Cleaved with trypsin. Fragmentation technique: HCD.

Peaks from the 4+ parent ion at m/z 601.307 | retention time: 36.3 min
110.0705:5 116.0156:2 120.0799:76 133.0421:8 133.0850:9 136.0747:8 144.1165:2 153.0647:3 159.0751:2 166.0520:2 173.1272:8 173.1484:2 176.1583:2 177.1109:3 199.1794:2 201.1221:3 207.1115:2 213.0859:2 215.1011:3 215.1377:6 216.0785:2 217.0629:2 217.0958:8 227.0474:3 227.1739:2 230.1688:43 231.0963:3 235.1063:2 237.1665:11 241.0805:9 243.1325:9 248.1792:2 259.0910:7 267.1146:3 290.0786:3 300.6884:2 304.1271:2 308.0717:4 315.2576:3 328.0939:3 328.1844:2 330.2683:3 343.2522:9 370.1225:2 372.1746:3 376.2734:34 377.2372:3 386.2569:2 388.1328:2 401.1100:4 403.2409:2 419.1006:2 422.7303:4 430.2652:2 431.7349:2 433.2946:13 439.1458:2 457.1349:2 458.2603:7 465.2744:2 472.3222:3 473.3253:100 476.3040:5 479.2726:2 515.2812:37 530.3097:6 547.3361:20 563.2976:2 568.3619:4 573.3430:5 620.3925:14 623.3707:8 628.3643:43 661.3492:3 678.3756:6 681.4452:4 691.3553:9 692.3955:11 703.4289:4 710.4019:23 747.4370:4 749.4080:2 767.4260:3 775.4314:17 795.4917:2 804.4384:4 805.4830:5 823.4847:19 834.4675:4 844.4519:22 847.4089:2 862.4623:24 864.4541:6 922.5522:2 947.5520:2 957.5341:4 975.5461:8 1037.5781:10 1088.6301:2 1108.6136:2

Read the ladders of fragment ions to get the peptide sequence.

The neutral mass calculated from the precursor m/z 601.307 and charge 4+ is 2401.199 Da.

The y-ion series, read from the C-terminus, with a start of 19.018 (water plus a proton):
y1 376.2734: +357.2556 = K(+229.16)
y2 473.3253: +97.0519 = P
y3 620.3925: +147.0672 = F
y4 767.4260: +147.0335 = M(+15.99)
Interval from the last y ion to the full peptide (MH+): 1634.78 = a gap that this step does not resolve

Stepping through the b ions from the N-terminus, beginning from a proton (1.007):
b2 458.2603: +457.2530 = a gap that could be M + P, or N + N, after taking off the terminal +229.16
b3 515.2812: +57.0209 = G
b4 628.3643: +113.0831 = L/I
b5 775.4314: +147.0671 = F
b6 862.4623: +87.0309 = S
b7 975.5461: +113.0838 = L/I
b8 1088.6301: +113.0840 = L/I

Across the two ladders, b 1088.6301 to the complement of y 767.4260: 547.16 = a gap that this step does not resolve

Putting the steps together: <gap 457.2530>GLFSLL<gap 547.16>M[Oxidation]FPK[TMT6plex]. This is not a full sequence. L is written for L/I.

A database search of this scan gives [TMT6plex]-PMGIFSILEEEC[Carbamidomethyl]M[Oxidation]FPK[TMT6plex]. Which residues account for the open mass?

[TMT6plex]-PM weighs 457.256, for the gap of 457.2530.
EEEC[Carbamidomethyl] weighs 547.158, for the gap of 547.16.
Its calculated mass is 2401.214 Da, and the precursor gives 2401.199.

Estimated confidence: very high, 99%
Identified fragments: 473.3253 y2 | 120.0799 F immonium | 230.1688 whole tag | 628.3643 b4 | 515.2812 b3 | 376.2734 y1 | 862.4623 b6 | 844.4519 b6-H2O | 775.4314 b5 | 620.3925 y3 | 237.1665 y2++ | 241.0805 internal-EE-H2O | 243.1325 internal-LE | 975.5461 b7 | 133.0421 C(cam) immonium | 173.1272 internal-SI-CO | 217.0958 internal-FS-H2O | 259.0910 internal-EE | 458.2603 b2 | 215.1377 internal-LE-CO | 834.4675 a6 | 747.4370 a5 | 308.0717 internal-C[Carbamidomethyl]M[Oxidation] | 703.4289 y4-CH4SO | 957.5341 b7-H2O | 201.1221 internal-SI | 231.0963 internal-EE-CO | 290.0786 internal-EC[Carbamidomethyl] | 767.4260 y4 | 372.1746 internal-LEE | 1088.6301 b8 | 430.2652 a2 | 199.1794 internal-IL-CO | 947.5520 a7 | 370.1225 internal-EEE-H2O | 388.1328 internal-EEE | 227.1739 internal-IL | 207.1115 internal-FS-CO | 235.1063 internal-FS